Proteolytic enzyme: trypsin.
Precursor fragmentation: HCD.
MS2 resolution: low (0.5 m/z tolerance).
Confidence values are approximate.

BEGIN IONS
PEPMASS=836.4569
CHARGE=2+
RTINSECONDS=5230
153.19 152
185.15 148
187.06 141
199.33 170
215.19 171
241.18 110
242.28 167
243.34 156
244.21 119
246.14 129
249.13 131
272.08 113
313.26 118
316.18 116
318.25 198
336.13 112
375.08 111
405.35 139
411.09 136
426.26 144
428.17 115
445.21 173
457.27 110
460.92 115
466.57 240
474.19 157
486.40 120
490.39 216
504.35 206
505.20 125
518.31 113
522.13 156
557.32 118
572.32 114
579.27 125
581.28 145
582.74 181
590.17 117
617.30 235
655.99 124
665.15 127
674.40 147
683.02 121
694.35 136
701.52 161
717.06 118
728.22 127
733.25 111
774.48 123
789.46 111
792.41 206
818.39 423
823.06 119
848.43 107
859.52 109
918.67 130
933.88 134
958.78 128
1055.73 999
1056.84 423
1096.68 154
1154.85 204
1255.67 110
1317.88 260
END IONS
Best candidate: LPGSYVPVSANLLEGR, 0.90
Mods: none | Monoisotopic mass: 1670.8992 Da | Precursor mass error: +0.0 ppm | Explained intensity: 31% | Bond coverage: 7 of 15 | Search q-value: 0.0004 | Observed mass: 1670.899 Da
Fragment annotation: 215.19: y2-NH3+, 457.27: y4-NH3+, 474.19: y4+, 490.39: a5+, 518.31: b5+, 617.30: b6+, 701.52: y6+, 859.52: y8+, 958.78: y9+, 1055.73: y10+, 1056.84: y10+ isotope, 1154.85: y11+, 1317.88: y12+